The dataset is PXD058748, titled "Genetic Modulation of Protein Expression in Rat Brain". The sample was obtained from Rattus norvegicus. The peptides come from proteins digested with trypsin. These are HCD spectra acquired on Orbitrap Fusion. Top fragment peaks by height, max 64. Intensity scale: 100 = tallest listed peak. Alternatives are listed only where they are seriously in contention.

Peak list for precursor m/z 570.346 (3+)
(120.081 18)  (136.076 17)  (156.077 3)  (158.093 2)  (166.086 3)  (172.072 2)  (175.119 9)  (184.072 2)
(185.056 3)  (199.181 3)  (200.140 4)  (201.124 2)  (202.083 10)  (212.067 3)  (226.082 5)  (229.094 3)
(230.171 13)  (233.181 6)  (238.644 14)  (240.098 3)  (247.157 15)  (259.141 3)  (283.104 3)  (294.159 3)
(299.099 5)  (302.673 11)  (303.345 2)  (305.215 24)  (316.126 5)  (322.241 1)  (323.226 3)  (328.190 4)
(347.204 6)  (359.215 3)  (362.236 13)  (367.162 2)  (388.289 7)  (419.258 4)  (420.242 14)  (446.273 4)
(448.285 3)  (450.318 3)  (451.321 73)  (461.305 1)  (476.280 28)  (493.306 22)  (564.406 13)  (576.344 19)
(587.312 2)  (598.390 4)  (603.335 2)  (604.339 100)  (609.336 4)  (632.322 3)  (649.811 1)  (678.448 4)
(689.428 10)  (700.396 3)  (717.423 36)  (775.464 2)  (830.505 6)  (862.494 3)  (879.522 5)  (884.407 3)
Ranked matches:
* [TMTpro]-GNQLISNNIK[TMTpro] [very strong, 99%]
Formula: C62[13C]14H131N17[15N]4O22
Calculated mass: 1708.0129 Da
Explained intensity: 61%
Backbone bonds with an ion: 8 of 9
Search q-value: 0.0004
Species: Rattus norvegicus
Measured neutral mass: 1708.016 Da
Order not fixed by the main ion series: S6-N7
Peak assignments:
m/z 604.339: b3
m/z 451.321: y1
m/z 717.423: b4
m/z 476.280: b2
m/z 305.215: tag ion
m/z 576.344: a3
m/z 564.406: y2
m/z 362.236: b1
m/z 689.428: a4
m/z 202.083: internal-SN
m/z 830.505: b5
m/z 316.126: internal-SNN
m/z 879.522: y5
m/z 678.448: y3
m/z 862.494: y5-NH3
m/z 229.094: internal-NN
m/z 700.396: b4-NH3
m/z 448.285: a2
m/z 184.072: internal-SN-H2O
m/z 201.124: internal-IS
m/z 775.464: y4-NH3
m/z 587.312: b3-NH3